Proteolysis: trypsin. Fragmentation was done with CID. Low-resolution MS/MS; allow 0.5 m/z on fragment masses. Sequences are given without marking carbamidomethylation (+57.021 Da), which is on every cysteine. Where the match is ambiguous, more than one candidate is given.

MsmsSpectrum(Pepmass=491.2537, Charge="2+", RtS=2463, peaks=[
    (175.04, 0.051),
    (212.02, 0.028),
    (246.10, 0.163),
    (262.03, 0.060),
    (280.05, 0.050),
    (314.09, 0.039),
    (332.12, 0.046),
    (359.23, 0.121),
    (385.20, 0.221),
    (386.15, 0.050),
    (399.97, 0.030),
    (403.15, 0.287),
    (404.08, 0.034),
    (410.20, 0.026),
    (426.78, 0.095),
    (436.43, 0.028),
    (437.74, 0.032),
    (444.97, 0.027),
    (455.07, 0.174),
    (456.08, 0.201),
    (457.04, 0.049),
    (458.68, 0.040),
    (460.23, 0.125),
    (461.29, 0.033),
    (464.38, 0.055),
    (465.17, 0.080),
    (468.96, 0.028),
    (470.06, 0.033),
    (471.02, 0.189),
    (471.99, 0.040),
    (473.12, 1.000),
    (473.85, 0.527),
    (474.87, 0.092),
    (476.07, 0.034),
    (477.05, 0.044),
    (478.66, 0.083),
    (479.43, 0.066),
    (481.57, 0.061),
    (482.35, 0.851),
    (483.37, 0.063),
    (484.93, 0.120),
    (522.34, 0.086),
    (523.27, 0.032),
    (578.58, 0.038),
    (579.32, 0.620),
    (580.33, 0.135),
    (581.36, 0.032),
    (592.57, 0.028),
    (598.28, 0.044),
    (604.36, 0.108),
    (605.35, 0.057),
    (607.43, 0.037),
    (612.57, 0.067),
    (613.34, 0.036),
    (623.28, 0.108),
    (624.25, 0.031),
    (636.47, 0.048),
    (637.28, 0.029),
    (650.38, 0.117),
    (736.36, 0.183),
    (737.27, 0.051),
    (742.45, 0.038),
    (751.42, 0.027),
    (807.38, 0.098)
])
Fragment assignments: y1 (175.04); y2 (246.10); y3 (359.23); y4 (522.34); y5 (579.32); y6 (650.38); y7 (751.42); y8++ (426.78); b3 (332.12); b4 (403.15); b5 (460.23); b6 (623.28); b7 (736.36); b8 (807.38); b3-H2O (314.09); b4-H2O (385.20); prec-H2O++ (482.35); b4-H2O iso1 (386.15); b4 iso1 (404.08); b5 iso1 (461.29); y4 iso1 (523.27); y5 iso1 (580.33); b6 iso1 (624.25); b7 iso1 (737.27)
Potential peptides: {"[+42.0106]-STTAGYLAR": "99%"}
Formula: C42H68N12O15 | Theoretical neutral mass: 980.4927 Da | Error: +0.1 ppm | Intensity explained: 48% | Bonds covered: 8 of 8 | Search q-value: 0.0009 | Residues whose order the peaks leave open: none